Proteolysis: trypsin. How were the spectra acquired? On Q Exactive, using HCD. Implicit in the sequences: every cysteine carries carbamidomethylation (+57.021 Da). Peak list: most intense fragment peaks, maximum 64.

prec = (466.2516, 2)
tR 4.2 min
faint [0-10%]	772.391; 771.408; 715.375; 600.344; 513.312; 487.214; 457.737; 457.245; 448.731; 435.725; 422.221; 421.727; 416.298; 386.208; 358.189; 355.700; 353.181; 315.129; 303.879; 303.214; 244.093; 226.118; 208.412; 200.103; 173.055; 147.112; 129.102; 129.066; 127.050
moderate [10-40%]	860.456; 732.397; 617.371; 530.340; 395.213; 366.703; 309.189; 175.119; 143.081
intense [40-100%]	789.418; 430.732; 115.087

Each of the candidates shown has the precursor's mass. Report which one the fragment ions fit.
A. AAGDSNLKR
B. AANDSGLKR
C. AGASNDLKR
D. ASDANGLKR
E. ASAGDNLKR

A fits best.

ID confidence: near certain, 99%
Labelled peaks: y_1 175.12 | y_2 303.21 | y_3 416.30 | y_4 530.34 | y_5 617.37 | y_5^2 309.19 | y_6 732.40 | y_6^2 366.70 | y_7 789.42 | y_7^2 395.21 | y_8 860.46 | y_8^2 430.73 | b_2 143.08 | b_3 200.10 | b_4 315.13 | y_4-NH3 513.31 | y_5-NH3 600.34 | y_6-NH3 715.38 | y_6-NH3^2 358.19 | y_7-H2O 771.41 | y_7-NH3 772.39 | y_7-H2O^2 386.21 | y_8-H2O^2 421.73 | y_8-NH3^2 422.22 | a_2 115.09 | precursor-H2O^2 457.25 | precursor-NH3^2 457.74 | internal-AG 129.07 | internal-GD 173.06 | internal-AGD 244.09